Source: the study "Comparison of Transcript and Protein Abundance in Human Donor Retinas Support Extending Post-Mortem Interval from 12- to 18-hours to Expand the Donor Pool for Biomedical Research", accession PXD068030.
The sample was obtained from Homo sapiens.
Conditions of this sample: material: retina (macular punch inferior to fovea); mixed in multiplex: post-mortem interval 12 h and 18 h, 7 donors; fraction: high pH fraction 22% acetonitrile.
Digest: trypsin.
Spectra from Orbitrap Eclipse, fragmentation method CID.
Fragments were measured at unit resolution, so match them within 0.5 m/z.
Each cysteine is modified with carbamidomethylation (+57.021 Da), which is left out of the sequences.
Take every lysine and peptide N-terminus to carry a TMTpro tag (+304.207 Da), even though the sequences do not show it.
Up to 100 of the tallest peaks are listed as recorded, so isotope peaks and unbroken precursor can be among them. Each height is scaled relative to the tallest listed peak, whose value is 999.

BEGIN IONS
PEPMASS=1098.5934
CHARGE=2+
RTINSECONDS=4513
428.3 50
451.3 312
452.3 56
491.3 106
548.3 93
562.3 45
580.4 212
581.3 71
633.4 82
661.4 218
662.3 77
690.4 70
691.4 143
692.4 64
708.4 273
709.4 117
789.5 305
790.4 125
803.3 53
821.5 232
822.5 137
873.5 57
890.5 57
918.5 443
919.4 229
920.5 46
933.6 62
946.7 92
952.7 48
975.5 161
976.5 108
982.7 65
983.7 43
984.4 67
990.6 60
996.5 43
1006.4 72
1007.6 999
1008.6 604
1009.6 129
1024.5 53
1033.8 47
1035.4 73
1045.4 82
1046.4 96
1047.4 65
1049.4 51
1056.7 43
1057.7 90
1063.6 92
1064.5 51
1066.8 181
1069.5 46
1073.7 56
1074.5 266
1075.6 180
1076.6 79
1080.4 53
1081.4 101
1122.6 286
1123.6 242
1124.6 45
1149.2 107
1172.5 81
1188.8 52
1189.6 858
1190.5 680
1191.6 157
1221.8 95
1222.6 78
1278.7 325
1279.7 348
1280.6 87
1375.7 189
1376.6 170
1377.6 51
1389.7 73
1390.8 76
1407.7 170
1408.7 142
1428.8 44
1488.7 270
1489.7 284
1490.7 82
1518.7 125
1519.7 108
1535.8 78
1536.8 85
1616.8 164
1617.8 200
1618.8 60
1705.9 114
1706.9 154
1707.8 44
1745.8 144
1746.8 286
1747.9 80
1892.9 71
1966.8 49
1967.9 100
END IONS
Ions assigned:
451.3: y(1)
452.3: y(1)+i
491.3: b(2)
548.3: b(3)
562.3: y(2)-H2O
580.4: y(2)
581.3: y(2)+i
633.4: a(4)
661.4: b(4)
662.3: b(4)+i
690.4: y(3)-H2O
691.4: y(3)-NH3
692.4: y(3)-NH3+i
708.4: y(3)
709.4: y(3)+i
789.5: b(5)
790.4: b(5)+i
821.5: y(4)
822.5: y(4)+i
890.5: a(6)
918.5: b(6)
919.4: b(6)+i
975.5: b(7)
976.5: b(7)+i
990.6: y(5)-NH3
1007.6: y(5)
1008.6: y(5)+i
1056.7: b(8)-H2O
1074.5: b(8)
1075.6: b(8)+i
1122.6: y(6)
1123.6: y(6)+i
1172.5: b(9)-NH3
1189.6: b(9)
1190.5: b(9)+i
1221.8: y(7)
1222.6: y(7)+i
1278.7: y(8)
1375.7: b(10)
1376.6: b(10)+i
1389.7: y(9)-H2O
1390.8: y(9)-NH3
1407.7: y(9)
1408.7: y(9)+i
1488.7: b(11)
1489.7: b(11)+i
1518.7: y(10)-NH3
1519.7: y(10)-NH3+i
1535.8: y(10)
1536.8: y(10)+i
1616.8: b(12)
1617.8: b(12)+i
1705.9: y(12)
1745.8: b(13)
What it could be:
1) GEGLQEGVDWLQEK (almost certain)
Elemental formula: C85[13C]14H156N20[15N]4O31 | Theoretical neutral mass: 2195.1719 Da | Bond coverage: 12 of 13 | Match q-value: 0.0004 | Measured neutral mass: 2195.172 Da | Stretches of unproven order: G1-E2